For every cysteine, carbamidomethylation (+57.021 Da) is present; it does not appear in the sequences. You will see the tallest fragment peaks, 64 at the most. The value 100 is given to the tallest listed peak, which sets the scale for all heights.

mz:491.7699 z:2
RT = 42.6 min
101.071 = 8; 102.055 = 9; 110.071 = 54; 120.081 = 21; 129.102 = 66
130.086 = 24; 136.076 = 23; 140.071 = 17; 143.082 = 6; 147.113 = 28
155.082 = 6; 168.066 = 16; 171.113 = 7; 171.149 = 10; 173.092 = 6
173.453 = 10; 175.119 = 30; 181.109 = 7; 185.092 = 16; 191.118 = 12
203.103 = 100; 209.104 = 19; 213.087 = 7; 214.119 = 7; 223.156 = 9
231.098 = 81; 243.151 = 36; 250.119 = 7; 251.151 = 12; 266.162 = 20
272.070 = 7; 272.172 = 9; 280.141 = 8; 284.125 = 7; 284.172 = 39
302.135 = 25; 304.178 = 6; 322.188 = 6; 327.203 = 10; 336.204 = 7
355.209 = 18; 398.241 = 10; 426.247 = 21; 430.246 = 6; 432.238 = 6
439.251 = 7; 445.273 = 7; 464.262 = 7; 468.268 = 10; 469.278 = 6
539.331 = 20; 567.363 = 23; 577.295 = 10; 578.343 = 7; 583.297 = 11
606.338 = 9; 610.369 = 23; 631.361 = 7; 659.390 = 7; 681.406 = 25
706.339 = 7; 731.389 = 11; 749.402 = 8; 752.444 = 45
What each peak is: y1 at 147.113, y2 at 284.172, y3 at 355.209, y4 at 426.247, y5 at 539.331, y6 at 610.369, y7 at 681.406, y8 at 752.444, b2 at 231.098, b3 at 302.135, y1-H2O at 129.102, y1-NH3 at 130.086, y2-H2O at 266.162, y9-H2O^2 at 432.238, b2-H2O at 213.087, b3-H2O at 284.125, a2 at 203.103, int. AA at 143.082, int. AH-CO at 181.109, int. AH at 209.104, int. AAA at 214.119, int. AAH at 280.141, int. AAAL at 327.203, imm(E) at 102.055, imm(H) at 110.071
Assignment: TEAAALAAHK
Estimated probability: 0.99
Monoisotopic mass: 981.5243 Da
Explained intensity: 61%
Cleavages seen: 8 of 9
Source protein: Fructose-1,6-bisphosphatase (glpX, D5RCD7)
Protein positions: 13-22

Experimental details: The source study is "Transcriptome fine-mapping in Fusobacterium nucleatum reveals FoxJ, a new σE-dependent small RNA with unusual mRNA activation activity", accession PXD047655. This sample is of Fusobacterium nucleatum subsp. nucleatum ATCC 23726 origin. Recorded for this sample: strain: ATCC 23726; material: cells; genome: NZ_CP028109.1. Proteins were cut into peptides with trypsin. Precursors were fragmented using HCD; instrument: Orbitrap Fusion.